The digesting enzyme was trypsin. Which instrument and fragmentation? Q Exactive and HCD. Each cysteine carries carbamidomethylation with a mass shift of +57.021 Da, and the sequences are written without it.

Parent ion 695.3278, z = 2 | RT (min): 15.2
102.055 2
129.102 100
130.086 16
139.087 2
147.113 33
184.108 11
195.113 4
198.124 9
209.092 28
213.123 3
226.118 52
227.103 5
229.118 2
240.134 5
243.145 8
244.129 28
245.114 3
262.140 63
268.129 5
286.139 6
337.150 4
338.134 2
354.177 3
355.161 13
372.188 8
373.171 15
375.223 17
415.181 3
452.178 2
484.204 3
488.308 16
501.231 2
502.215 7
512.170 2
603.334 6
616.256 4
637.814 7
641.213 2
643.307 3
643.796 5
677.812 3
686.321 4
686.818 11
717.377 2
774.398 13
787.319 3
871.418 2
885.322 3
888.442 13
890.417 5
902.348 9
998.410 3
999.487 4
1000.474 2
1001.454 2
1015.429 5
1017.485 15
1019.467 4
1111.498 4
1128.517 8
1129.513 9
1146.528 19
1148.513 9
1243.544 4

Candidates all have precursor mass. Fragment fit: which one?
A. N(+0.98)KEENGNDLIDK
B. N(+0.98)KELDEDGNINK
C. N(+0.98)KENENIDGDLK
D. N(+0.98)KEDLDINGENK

Candidate A: N(+0.98)KEENGNDLIDK.

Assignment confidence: 99%
Labelled peaks: 129.10 = y1-H2O; 262.14 = y2; 226.12 = b2-H2O; 147.11 = y1; 244.13 = b2; 1146.53 = y10; 375.22 = y3; 130.09 = y1-NH3; 488.31 = y4; 1017.49 = y9; 373.17 = b3; 888.44 = y8; 774.40 = y7; 355.16 = b3-H2O; 686.82 = precursor-NH3²⁺; 902.35 = b8; 1129.51 = b10+i; 1128.52 = b10; 637.81 = y11²⁺; 502.22 = b4; 603.33 = y5; 227.10 = b2-NH3; 1015.43 = b9; 686.32 = precursor-H2O²⁺; 1111.50 = b10-NH3; 616.26 = b5; 1243.54 = b11; 885.32 = b8-NH3; 245.11 = y2-NH3; 998.41 = b9-NH3; 484.20 = b4-H2O; 787.32 = b7; 501.23 = internal-KEEN; 229.12 = internal-DL; 871.42 = y8-NH3; 717.38 = y6; 102.06 = imm. E